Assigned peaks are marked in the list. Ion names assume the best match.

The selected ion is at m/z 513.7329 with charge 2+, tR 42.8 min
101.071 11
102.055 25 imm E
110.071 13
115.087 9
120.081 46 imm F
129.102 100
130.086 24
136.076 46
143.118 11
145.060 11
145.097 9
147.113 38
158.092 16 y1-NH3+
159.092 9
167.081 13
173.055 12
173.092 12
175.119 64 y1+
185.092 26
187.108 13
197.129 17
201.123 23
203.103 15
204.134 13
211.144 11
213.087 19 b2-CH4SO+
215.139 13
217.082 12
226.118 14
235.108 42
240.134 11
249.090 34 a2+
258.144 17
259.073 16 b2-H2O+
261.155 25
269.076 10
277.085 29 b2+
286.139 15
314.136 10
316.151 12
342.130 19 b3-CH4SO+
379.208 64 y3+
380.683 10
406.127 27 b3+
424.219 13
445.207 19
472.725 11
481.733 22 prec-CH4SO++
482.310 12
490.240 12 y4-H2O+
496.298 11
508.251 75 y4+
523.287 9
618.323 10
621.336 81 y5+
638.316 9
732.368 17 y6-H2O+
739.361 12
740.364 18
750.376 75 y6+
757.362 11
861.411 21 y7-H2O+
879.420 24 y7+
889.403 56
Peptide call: M(+15.99)EEIEGFR (prob. 99%)
PTMs: oxidation on M1
Formula: C43H67N11O16S
Matched intensity: 46%
Bonds covered: 6 of 7
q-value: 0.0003
From protein: Probable ATP-dependent RNA helicase DDX56 (DDX56, Q9NY93)
Protein's organism: Homo sapiens
Precursor neutral mass: 1025.451 Da
Order not shown by the fragments: G6-F7

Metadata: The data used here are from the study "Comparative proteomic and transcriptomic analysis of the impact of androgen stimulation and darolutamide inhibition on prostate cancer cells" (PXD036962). Sample: Homo sapiens. Recorded for this sample: strain: VCaP; material: prostate cancer cell line. Proteins were digested with trypsin. Spectra were acquired by HCD fragmentation; the instrument was Q Exactive Plus.